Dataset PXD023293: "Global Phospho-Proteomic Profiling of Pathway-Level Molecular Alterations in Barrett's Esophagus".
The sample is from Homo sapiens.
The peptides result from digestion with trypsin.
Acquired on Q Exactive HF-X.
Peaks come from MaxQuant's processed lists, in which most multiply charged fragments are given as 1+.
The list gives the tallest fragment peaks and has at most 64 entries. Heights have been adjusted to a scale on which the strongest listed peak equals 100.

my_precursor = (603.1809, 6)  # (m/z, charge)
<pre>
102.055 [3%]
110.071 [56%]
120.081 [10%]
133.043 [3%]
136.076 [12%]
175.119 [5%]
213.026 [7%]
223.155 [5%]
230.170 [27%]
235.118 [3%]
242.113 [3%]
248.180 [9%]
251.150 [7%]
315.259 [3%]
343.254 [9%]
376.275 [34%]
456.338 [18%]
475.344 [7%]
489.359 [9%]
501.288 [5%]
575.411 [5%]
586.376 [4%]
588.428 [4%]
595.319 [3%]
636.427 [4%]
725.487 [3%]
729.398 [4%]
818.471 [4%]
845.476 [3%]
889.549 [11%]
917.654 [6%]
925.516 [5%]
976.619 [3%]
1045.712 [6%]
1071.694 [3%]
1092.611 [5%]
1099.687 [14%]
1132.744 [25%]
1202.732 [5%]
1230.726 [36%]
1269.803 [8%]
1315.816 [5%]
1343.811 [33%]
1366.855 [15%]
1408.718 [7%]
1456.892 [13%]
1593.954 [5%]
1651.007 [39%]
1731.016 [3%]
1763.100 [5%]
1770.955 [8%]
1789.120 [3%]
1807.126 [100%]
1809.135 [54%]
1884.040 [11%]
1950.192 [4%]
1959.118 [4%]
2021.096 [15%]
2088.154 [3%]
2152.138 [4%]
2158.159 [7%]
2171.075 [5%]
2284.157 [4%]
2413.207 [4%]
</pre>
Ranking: {"(tmt)-TSNK(tmt)PLMIIHHLDEC(cam)PHSQALK(tmt)K(tmt)": "98%"}
Modified residues: a TMT 6/10/11-plex tag on the N-terminus, a TMT 6/10/11-plex tag on K4, carbamidomethylation on C15, a TMT 6/10/11-plex tag on K22 and a TMT 6/10/11-plex tag on K23; Elemental formula: C149[13C]16H273N39[15N]4O42S2; Monoisotopic mass: 3613.0408 Da; Intensity explained: 50%; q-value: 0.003; From protein: Anterior gradient protein 2 homolog (AGR2, O95994); Location: 67-89; Residues whose order the peaks leave open: T1-K4, P5-L6, A20-K22
Assigned peaks:
- 102.055: Imm-E
- 110.071: Imm-H
- 133.043: Imm-C(cam)
- 223.155: int(IH-CO)
- 230.170: tag ion
- 235.118: int(PH)
- 251.150: int(IH)
- 376.275: y(1)
- 889.549: b(4)
- 917.654: y(4)
- 1045.712: y(5)
- 1071.694: a(6)
- 1099.687: b(6)
- 1132.744: y(6)
- 1202.732: a(7)
- 1230.726: b(7)
- 1269.803: y(7)
- 1315.816: a(8)
- 1343.811: b(8)
- 1366.855: y(8)
- 1456.892: b(9)
- 1593.954: b(10)
- 1731.016: b(11)
- 1770.955: y(11)
- 1884.040: y(12)
- 1959.118: b(13)
- 2021.096: y(13)
- 2088.154: b(14)
- 2158.159: y(14)